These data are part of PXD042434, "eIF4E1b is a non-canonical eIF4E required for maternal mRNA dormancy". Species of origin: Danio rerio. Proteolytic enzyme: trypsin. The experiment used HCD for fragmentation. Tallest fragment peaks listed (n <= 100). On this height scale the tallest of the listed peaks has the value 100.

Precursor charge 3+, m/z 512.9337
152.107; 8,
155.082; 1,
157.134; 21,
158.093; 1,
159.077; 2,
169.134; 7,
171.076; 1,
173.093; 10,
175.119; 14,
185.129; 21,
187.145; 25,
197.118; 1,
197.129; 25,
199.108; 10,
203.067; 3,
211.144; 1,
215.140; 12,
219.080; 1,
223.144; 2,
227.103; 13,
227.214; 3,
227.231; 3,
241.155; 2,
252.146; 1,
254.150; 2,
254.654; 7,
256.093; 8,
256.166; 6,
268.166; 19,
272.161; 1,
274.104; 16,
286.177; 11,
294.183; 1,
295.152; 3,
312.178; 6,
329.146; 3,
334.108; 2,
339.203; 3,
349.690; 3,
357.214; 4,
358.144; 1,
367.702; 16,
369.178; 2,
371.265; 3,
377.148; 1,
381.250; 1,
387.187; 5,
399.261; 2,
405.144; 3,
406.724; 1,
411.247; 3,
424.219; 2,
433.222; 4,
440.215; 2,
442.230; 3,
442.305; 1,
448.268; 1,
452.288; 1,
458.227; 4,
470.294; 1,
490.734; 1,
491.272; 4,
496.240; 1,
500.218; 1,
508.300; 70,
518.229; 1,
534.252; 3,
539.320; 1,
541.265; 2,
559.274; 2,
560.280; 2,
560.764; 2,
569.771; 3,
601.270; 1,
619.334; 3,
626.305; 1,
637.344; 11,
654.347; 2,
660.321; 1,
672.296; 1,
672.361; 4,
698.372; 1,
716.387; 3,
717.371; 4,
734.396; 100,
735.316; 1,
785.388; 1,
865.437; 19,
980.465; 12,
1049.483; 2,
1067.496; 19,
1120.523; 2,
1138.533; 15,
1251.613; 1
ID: LTALASDMPEPVHR (very high)
Modifications: none
Chemical formula: C66H109N19O21S
Calculated mass: 1535.7766 Da
Precursor mass error: +1.7 ppm
Share of listed intensity explained: 89%
Backbone bonds with an ion: 12 of 13
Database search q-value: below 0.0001
From protein: Nuclear pore complex protein Nup133 (nup133, F1QNV4)
Protein's organism: Danio rerio
Assigned peaks:
ion	m/z
internal TA-H2O	155.082
internal AL-CO	157.134
y1-NH3	158.093
internal AS	159.077
internal TA	173.093
y1	175.119
internal AL	185.129
a2	187.145
b2-H2O	197.129
internal PE-CO	199.108
internal SD	203.067
b2	215.140
internal PE	227.103
internal LAS-H2O	254.150
y4^2+	254.654
internal ASD-H2O	256.093
internal ALA	256.166
b3-H2O	268.166
internal LAS	272.161
internal ASD	274.104
b3	286.177
y2-NH3	295.152
y2	312.178
internal SDM	334.108
internal TALA	357.214
internal MPE	358.144
y6^2+	367.702
a4	371.265
b4-H2O	381.250
internal LASD	387.187
b4	399.261
internal ASDM	405.144
y3	411.247
y7-H2O^2+	424.219
y7^2+	433.222
a5	442.305
b5-H2O	452.288
b5	470.294
y8^2+	490.734
y4-NH3	491.272
y4	508.300
y9^2+	534.252
b6-H2O	539.320
internal PEPVH	560.280
y10-H2O^2+	560.764
y10^2+	569.771
y5-H2O	619.334
y5	637.344
b7-H2O	654.347
b7	672.361
y6-H2O	716.387
y6-NH3	717.371
y6	734.396
b8-H2O	785.388
y7	865.437
y8	980.465
y9-H2O	1049.483
y9	1067.496
y10-H2O	1120.523
y10	1138.533
y11	1251.613